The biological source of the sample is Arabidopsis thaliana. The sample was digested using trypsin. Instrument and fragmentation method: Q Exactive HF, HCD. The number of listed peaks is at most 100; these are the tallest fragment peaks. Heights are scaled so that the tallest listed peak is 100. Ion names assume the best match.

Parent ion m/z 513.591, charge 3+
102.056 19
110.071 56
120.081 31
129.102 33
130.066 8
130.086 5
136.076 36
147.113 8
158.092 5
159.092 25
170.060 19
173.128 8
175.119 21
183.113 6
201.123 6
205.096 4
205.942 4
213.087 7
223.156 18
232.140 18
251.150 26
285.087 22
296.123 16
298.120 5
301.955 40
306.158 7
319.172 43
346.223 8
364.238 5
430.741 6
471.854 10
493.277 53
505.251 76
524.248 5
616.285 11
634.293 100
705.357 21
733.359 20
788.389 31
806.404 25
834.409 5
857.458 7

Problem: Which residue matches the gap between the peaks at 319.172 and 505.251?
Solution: Between the peaks lies a gap of 186.079, matching tryptophan (W), for which the residue mass is 186.079.

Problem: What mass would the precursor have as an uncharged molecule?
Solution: Using (m/z − 1.00728) × 3, the mass is 1537.751 Da.

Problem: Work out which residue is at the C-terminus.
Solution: Residue: arginine (R).

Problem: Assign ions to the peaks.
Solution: 102.056 -> E immonium; 110.071 -> H immonium; 158.092 -> y1-NH3; 159.092 -> W immonium; 173.128 -> TV-CO internal; 175.119 -> y1; 183.113 -> TV-H2O internal; 201.123 -> TV internal; 213.087 -> PD internal; 223.156 -> a2; 232.140 -> y2; 251.150 -> b2; 319.172 -> y3; 346.223 -> b3-H2O; 364.238 -> b3; 493.277 -> b4; 505.251 -> y4; 616.285 -> y5-H2O; 634.293 -> y5; 705.357 -> b6; 733.359 -> y6; 788.389 -> b7-H2O; 806.404 -> b7; 834.409 -> y7

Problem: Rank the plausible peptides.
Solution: HLLEPDTVEWSGR [0.99]

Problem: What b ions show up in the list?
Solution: b2, b3, b4, b6 and b7.

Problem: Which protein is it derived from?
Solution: UDP-D-apiose/UDP-D-xylose synthase 1 (AXS1, Q9ZUY6), residues 57 to 69; number of other genes with the same peptide: 1.